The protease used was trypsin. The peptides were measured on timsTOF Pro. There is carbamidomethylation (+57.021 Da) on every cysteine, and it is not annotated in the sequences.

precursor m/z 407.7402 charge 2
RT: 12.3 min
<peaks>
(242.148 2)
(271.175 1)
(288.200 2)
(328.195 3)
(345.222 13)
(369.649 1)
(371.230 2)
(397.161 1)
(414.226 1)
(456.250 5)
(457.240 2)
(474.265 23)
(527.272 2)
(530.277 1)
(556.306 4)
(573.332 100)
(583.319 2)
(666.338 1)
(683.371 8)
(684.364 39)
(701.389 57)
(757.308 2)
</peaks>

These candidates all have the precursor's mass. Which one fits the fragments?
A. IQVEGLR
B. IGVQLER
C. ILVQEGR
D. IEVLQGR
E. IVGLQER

A: IQVEGLR. Matching the b and y ions to the spectrum gives 6 for A, 1 for B, 1 for C, 1 for D and 1 for E.

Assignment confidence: almost certain, 99%
Peak assignments:
mz,ion
288.200,y2
345.222,y3
474.265,y4
573.332,y5
701.389,y6
242.148,b2
271.175,y2-NH3
328.195,y3-NH3
456.250,y4-H2O
457.240,y4-NH3
556.306,y5-NH3
684.364,y6-NH3